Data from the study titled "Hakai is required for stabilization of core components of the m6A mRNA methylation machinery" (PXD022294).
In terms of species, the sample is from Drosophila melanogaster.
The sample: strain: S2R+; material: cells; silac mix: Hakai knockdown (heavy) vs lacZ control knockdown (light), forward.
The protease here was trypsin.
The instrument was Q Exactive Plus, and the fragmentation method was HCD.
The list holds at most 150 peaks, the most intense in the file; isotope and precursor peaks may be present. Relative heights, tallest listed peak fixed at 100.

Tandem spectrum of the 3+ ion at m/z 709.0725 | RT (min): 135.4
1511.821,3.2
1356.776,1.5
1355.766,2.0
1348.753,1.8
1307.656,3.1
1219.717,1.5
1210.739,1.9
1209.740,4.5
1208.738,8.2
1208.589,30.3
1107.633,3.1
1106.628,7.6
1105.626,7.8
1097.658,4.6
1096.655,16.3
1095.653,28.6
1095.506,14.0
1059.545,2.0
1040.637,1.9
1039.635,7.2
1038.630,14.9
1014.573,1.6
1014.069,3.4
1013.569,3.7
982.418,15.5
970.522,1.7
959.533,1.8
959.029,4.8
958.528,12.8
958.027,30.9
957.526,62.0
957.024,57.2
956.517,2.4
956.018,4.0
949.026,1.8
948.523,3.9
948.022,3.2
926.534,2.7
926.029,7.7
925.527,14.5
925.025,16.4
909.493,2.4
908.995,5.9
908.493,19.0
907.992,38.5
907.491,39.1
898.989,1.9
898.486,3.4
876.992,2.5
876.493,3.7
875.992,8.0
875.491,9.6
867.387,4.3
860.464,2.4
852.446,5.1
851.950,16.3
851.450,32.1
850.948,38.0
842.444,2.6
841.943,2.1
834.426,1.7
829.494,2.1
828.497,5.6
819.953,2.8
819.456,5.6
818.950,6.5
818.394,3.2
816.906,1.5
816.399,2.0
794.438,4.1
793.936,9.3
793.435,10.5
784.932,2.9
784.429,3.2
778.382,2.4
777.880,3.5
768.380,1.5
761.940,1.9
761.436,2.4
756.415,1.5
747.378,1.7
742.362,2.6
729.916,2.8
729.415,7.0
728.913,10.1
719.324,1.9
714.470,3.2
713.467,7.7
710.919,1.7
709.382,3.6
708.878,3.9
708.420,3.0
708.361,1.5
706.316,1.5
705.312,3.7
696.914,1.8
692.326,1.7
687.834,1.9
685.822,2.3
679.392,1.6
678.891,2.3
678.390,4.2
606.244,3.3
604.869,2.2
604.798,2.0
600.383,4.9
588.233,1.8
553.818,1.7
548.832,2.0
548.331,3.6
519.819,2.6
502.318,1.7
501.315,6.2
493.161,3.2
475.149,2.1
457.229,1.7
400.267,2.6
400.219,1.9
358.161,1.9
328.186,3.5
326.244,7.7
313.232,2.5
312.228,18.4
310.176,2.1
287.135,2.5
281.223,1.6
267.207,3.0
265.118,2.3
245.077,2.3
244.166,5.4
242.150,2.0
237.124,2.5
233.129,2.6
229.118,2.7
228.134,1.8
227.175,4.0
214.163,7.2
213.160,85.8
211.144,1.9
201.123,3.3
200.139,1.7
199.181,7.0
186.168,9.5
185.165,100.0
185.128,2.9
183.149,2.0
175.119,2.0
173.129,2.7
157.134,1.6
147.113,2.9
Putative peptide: VIVLDETM[+15.9949]IGPLDLVTRPK
Chance of being right: 99%
Elemental formula: C95H165N23O29S; Theoretical neutral mass: 2124.1864 Da; From protein: Vacuolar protein sorting-associated protein 33A (car, Q9Y1I2); Protein positions: 37-55; Organism: Drosophila melanogaster; Measured neutral mass: 2124.196 Da; Stretches of unproven order: P11-L12
Peak assignments:
185.17 → a2
213.16 → b2
957.53 → y17++ M+1
957.02 → y17++
907.49 → y16++
907.99 → y16++ M+1
850.95 → y15++
851.45 → y15++ M+1
958.03 → y17++ M+2
1095.65 → y10
908.49 → y16++ M+2
312.23 → b3
925.03 → y17-CH4SO++
851.95 → y15++ M+2
1096.66 → y10 M+1
1038.63 → y9
925.53 → y17-CH4SO++ M+1
958.53 → y17++ M+3
793.44 → y14++
728.91 → y13++
875.49 → y16-CH4SO++
186.17 → a2 M+1
793.94 → y14++ M+1
1208.74 → y11
875.99 → y16-CH4SO++ M+1
326.24 → IVL internal
926.03 → y17-CH4SO++ M+2
713.47 → y6
1039.64 → y9 M+1
214.16 → b2 M+1
729.42 → y13++ M+1
818.95 → y15-CH4SO++
501.32 → y4
909.00 → y16++ M+3
828.50 → y7
819.46 → y15-CH4SO++ M+1
244.17 → y2
852.45 → y15++ M+3
600.38 → y5
1097.66 → y10 M+2
1209.74 → y11 M+1
678.39 → y12++
794.44 → y14++ M+2
948.52 → y17-H2O++ M+1
1013.57 → y18++
876.49 → y16-CH4SO++ M+2
548.33 → y10++
328.19 → VLD internal
1014.07 → y18++ M+1
898.49 → y16-H2O++
201.12 → VT internal
784.43 → y14-H2O++
493.16 → DETM[+15.9949] internal
714.47 → y6 M+1
948.02 → y17-H2O++
147.11 → y1
784.93 → y14-H2O++ M+1
819.95 → y15-CH4SO++ M+2
729.92 → y13++ M+2
173.13 → VT-CO internal
229.12 → LD internal
926.53 → y17-CH4SO++ M+3
519.82 → y9++
842.44 → y15-H2O++ M+1
400.27 → y3
876.99 → y16-CH4SO++ M+3
313.23 → b3 M+1
761.44 → y14-CH4SO++
678.89 → y12++ M+1
245.08 → DE internal
604.87 → y11++
841.94 → y15-H2O++
829.49 → y7 M+1
548.83 → y10++ M+1
1355.77 → y12
183.15 → PL-CO internal
358.16 → LDE internal
1040.64 → y9 M+2
1210.74 → y11 M+2
898.99 → y16-H2O++ M+1
211.14 → PL internal
761.94 → y14-CH4SO++ M+1
696.91 → y13-CH4SO++
949.03 → y17-H2O++ M+2
457.23 → VLDE internal
502.32 → y4 M+1
1014.57 → y18++ M+2
679.39 → y12++ M+2
1356.78 → y12 M+1